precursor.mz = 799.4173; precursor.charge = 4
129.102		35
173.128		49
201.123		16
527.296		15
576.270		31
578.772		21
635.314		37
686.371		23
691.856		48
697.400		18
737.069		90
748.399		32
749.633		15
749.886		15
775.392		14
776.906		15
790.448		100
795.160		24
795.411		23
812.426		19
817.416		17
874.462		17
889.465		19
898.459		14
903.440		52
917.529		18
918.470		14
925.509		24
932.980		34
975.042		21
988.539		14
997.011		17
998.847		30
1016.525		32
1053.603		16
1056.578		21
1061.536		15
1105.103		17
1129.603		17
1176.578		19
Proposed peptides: {"SLSSKNLLTEEQSGKFREEITGAIAENSR": "90%"}
Modifications: none; Formula: C134H224N40O50; Calculated monoisotopic mass: 3193.6215 Da; Error: +5.8 ppm; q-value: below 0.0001; Protein: Ankyrin (Amuc_1063, B2UR04); Species: Akkermansia muciniphila; Observed mass: 3193.640 Da; Residues whose order the peaks leave open: S1-L2, S3-L8, T9-E10, G14-I20, A23-I24, A25-R29
Labelled peaks:
- 576.270: y5
- 817.416: y8
- 918.470: y9
- 889.465: y16 2+
- 932.980: y17 2+
- 997.011: y18 2+
- 1061.536: y19 2+
- 1176.578: y21 2+
- 998.847: y27 3+
- 201.123: b2
- 812.426: b22 3+
- 1056.578: b10-NH3
- 173.128: a2
- 795.160: p-NH3 4+
- 795.411: p-NH3 4+ isotope
Apparently also in the isolation window: LLGNFKLDGISPAPR (2+), giving y5 527.296, y7 697.400, y9 925.509, y10 1053.603

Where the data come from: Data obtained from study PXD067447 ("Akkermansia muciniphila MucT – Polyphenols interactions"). organism=Akkermansia muciniphila ATCC BAA-835. Sample conditions: strain: MucT (ATCC BAA-835); material: cells; medium: basal medium; treatment: vehicle control; time: 21 h. The proteins underwent trypsin digestion. The spectra come from Orbitrap Exploris 480, and fragmentation was by HCD.